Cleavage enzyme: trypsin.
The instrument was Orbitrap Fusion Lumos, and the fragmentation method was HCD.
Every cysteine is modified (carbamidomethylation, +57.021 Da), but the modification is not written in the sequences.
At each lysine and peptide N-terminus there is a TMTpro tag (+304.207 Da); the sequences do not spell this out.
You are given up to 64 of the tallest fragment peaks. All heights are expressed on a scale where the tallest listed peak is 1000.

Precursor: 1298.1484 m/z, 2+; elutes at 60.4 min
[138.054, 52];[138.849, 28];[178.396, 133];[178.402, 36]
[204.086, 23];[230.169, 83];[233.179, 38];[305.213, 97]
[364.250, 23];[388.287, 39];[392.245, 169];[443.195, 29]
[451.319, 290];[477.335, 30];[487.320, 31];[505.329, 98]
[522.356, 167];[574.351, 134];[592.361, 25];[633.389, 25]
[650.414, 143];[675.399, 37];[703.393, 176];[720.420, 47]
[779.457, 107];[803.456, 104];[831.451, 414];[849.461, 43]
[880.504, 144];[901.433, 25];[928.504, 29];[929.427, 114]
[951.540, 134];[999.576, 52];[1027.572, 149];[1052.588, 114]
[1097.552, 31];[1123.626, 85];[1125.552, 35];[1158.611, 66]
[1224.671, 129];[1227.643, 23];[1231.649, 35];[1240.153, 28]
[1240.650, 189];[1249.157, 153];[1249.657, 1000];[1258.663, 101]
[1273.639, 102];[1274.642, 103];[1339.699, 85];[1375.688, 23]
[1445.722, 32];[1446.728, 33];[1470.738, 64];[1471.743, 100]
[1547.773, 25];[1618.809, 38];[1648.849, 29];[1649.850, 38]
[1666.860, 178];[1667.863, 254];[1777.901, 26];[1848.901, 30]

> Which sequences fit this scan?
SLS[Phospho]EQPVMDTATATEQAK
Match probability: 0.99
Other candidates: none

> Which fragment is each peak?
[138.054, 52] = ?;[138.849, 28] = ?;[178.396, 133] = ?;[178.402, 36] = ?
[204.086, 23] = ?;[230.169, 83] = ?;[233.179, 38] = ?;[305.213, 97] = whole tag
[364.250, 23] = a1;[388.287, 39] = ?;[392.245, 169] = b1;[443.195, 29] = PVMD internal
[451.319, 290] = y1;[477.335, 30] = a2;[487.320, 31] = b2-H2O;[505.329, 98] = b2
[522.356, 167] = y2;[574.351, 134] = b3-H3PO4;[592.361, 25] = ?;[633.389, 25] = y3-NH3
[650.414, 143] = y3;[675.399, 37] = ?;[703.393, 176] = b4-H3PO4;[720.420, 47] = ?
[779.457, 107] = y4;[803.456, 104] = ?;[831.451, 414] = b5-H3PO4;[849.461, 43] = ?
[880.504, 144] = y5;[901.433, 25] = a5;[928.504, 29] = b6-H3PO4;[929.427, 114] = b5
[951.540, 134] = y6;[999.576, 52] = ?;[1027.572, 149] = b7-H3PO4;[1052.588, 114] = y7
[1097.552, 31] = a7;[1123.626, 85] = y8;[1125.552, 35] = b7;[1158.611, 66] = b8-H3PO4
[1224.671, 129] = y9;[1227.643, 23] = ?;[1231.649, 35] = ?;[1240.153, 28] = ?
[1240.650, 189] = ?;[1249.157, 153] = precursor-H3PO4++;[1249.657, 1000] = ?;[1258.663, 101] = ?
[1273.639, 102] = b9-H3PO4;[1274.642, 103] = b9-H3PO4 iso1;[1339.699, 85] = y10;[1375.688, 23] = ?
[1445.722, 32] = b11-H3PO4;[1446.728, 33] = b11-H3PO4 iso1;[1470.738, 64] = y11;[1471.743, 100] = y11 iso1
[1547.773, 25] = ?;[1618.809, 38] = ?;[1648.849, 29] = y13-H2O;[1649.850, 38] = y13-H2O iso1
[1666.860, 178] = y13;[1667.863, 254] = y13 iso1;[1777.901, 26] = y14-NH3;[1848.901, 30] = ?

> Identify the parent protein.
Negative elongation factor E (NELFE, P18615), residues 49 to 66.

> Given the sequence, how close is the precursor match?
Compared with the calculated m/z (1298.1471), the error amounts to +1.0 ppm.

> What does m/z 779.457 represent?
The ion at m/z 779.457 is y4, corresponding to the last 4 residues (EQAK), charge 1+.